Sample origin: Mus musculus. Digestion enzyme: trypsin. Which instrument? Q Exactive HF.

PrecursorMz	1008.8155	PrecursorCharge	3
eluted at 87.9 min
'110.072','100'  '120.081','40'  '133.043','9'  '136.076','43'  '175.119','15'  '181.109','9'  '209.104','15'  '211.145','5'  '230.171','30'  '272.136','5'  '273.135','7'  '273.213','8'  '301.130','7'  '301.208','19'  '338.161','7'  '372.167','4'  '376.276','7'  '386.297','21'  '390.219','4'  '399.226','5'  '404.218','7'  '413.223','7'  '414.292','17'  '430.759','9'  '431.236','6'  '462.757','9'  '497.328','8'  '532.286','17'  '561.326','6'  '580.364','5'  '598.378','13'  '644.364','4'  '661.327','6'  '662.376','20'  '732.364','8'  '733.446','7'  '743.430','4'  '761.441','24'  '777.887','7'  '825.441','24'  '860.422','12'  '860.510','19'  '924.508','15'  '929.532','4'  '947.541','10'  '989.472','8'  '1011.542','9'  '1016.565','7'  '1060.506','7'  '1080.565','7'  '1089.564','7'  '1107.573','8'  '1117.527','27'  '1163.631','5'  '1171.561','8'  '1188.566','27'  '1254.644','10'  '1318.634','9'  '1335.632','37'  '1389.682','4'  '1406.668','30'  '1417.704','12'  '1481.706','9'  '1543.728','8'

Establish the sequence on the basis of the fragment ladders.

The 3+ precursor at m/z 1008.8155 corresponds to a neutral mass of 3023.425 Da.

The y ions, taken from the C-terminus, build up from water plus a proton (19.018):
y1 175.119: +156.101 = R
y(n) 431.236: +256.117 = tentatively Q + Q
y(n) 532.286: +101.050 = T
y(n) 661.327: +129.041 = E
y(n) 732.364: +71.037 = A
y(n) 860.422: +128.058 = Q
y(n) 989.472: +129.050 = E
y(n) 1060.506: +71.034 = A
y(n) 1117.527: +57.021 = G
y(n) 1188.566: +71.039 = A
y(n) 1335.632: +147.066 = F
y(n) 1406.668: +71.036 = A
y(n) 1543.728: +137.060 = H
Mass difference, last y ion to MH+: 1480.70 = a gap, not read here

The b series goes from the N-terminus, and its starting value is a proton (1.007):
b1 301.208: +300.201 = A with the terminal +229.16
b2 414.292: +113.084 = L/I
b3 561.326: +147.034 = M(+15.99)
b4 662.376: +101.050 = T
b5 825.441: +163.065 = Y
b6 924.508: +99.067 = V
b7 1011.542: +87.034 = S
b8 1171.561: +160.019 = C(+57.02)
b9 1318.634: +147.073 = F
b10 1481.706: +163.072 = Y

Result: (tmt)-ALM(ox)TYVSC(cam)FYHAFAGAEQAET[gap 256.117]R, incomplete where a mass is shown. I and L are not distinguished.

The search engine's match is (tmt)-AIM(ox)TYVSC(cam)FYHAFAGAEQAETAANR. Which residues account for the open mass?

256.117 = AAN (calculated 256.117)
Total: 3023.411 Da calculated, 3023.425 Da from the precursor.

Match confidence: 99%
Peaks accounted for: imm. H 110.072 | imm. F 120.081 | imm. C(cam) 133.043 | imm. Y 136.076 | y1 175.119 | internal HA-CO 181.109 | internal HA 209.104 | whole tag 230.171 | y2-NH3 272.136 | internal YH-CO 273.135 | a1 273.213 | internal YH 301.130 | b1 301.208 | internal YHA 372.167 | a2 386.297 | y4-H2O 413.223 | b2 414.292 | y4 431.236 | b3-CH4SO 497.328 | y5 532.286 | b3 561.326 | b4-CH4SO 598.378 | b4-H2O 644.364 | y6 661.327 | b4 662.376 | y7 732.364 | b5-CH4SO 761.441 | b5 825.441 | y8 860.422 | b6-CH4SO 860.510 | b6 924.508 | b7-CH4SO 947.541 | y9 989.472 | b7 1011.542 | y10 1060.506 | b8-CH4SO 1107.573 | y11 1117.527 | b8 1171.561 | y12 1188.566 | b9-CH4SO 1254.644 | b9 1318.634 | y13 1335.632 | y14 1406.668 | b10-CH4SO 1417.704 | b10 1481.706 | y15 1543.728